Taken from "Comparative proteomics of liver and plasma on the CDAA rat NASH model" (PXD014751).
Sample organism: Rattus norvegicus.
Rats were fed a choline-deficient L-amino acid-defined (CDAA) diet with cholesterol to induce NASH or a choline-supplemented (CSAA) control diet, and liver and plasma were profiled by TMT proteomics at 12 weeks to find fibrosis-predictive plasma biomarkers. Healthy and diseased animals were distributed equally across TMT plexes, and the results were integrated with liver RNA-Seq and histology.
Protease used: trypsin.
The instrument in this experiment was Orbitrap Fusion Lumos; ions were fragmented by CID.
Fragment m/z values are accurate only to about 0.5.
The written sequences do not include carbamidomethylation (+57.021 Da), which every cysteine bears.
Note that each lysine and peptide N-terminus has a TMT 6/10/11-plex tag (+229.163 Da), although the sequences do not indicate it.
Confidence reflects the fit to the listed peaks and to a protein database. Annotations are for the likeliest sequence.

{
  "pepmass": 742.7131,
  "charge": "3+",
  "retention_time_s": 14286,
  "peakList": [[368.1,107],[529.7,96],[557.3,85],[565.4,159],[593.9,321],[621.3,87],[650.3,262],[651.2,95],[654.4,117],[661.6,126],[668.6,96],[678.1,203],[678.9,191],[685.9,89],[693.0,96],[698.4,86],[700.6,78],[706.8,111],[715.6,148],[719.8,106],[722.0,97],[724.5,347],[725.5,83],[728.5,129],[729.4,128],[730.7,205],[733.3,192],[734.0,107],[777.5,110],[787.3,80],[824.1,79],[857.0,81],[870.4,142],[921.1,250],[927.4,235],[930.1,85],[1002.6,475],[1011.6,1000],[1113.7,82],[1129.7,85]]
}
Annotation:
y_2: 368.1
y_5: 654.4
y_7: 870.4
y_8: 927.4
b_5: 777.5
b_9: 1129.7
b_9 2+: 565.4
b_10 2+: 593.9
b_11 2+: 650.3
b_14 2+: 787.3
b_17 2+: 930.1
b_18 2+: 1011.6
b_16-H2O 2+: 857.0
b_17-H2O 2+: 921.1
b_18-H2O 2+: 1002.6
Sequences that fit:
- VVYGEPIAAGLGTDGTQYW, strong
Chemical formula: C100[13C]4H153N22[15N]O31
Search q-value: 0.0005
Taxon: Rattus norvegicus
Cleavage: one end was not made by the enzyme
Residues the ladder does not order: V1-E5, P6-A9, T13-D14, G15-Q17